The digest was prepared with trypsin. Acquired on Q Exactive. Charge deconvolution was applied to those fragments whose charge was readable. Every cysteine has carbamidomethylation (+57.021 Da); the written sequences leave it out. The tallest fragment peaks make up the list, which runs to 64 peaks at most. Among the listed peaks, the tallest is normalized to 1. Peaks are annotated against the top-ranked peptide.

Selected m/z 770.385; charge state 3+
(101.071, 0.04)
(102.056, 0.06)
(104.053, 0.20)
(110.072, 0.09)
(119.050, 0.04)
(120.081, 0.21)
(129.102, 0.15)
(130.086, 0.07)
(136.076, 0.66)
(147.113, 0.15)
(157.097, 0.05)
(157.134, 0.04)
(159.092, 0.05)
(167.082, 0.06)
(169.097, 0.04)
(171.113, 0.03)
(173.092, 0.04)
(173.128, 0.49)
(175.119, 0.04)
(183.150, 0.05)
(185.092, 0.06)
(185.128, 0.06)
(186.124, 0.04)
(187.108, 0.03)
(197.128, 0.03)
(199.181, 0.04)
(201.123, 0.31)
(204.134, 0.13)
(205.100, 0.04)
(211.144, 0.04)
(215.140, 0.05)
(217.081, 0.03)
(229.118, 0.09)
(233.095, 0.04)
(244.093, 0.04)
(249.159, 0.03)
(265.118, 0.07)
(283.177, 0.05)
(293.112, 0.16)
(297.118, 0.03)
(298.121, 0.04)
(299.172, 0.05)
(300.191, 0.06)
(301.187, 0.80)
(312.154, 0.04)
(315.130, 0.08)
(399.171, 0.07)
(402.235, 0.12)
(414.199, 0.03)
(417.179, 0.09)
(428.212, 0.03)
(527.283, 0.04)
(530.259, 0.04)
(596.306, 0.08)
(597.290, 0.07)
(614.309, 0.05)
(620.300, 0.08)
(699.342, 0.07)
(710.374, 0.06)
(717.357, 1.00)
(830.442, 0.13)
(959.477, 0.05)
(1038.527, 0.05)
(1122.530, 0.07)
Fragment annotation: 147.11 [y1 +K]; 204.13 [y2 +G]; 301.19 [y3 +P]; 402.24 [y4 +T]; 620.30 [y6 +SM]; 717.36 [y7 +P]; 830.44 [y8 +L]; 959.48 [y9 +E]; 201.12 [b2 +SI]; 300.19 [b3 +V]; 614.31 [b6 +ENA]; 129.10 [y1-H2O]; 130.09 [y1-NH3]; 186.12 [y2-H2O]; 187.11 [y2-NH3]; 283.18 [y3-H2O]; 699.34 [y7-H2O]; 596.31 [b6-H2O]; 597.29 [b6-NH3]; 710.37 [b7-NH3]; 173.13 [a2]; 157.10 [internal PS-CO]; 157.13 [internal AL-CO]; 167.08 [internal PS-H2O]; 183.15 [internal LP-CO]; 185.09 [internal PS]; 185.13 [internal AL]; 205.10 [internal TM-CO]; 211.14 [internal LP]; 217.08 [internal DT]; 229.12 [internal VE]; 233.10 [internal TM]; 244.09 [internal EN]; 265.12 [internal YE-CO]; 293.11 [internal YE]; 297.12 [internal ENA-H2O]; 299.17 [internal NAL]; 315.13 [internal ENA]; 414.20 [internal VENA]; 417.18 [internal PSMT]; 428.21 [internal ENAL]; 102.06 [imm. E]; 104.05 [imm. M]; 136.08 [imm. Y]
Proposed peptide: SIVENALLDTMYELPSMTPGK, 99%
Modified residues: none
Elemental formula: C101H165N23O34S2
Calculated mass: 2308.1331 Da
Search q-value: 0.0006
Neutral mass: 2308.133 Da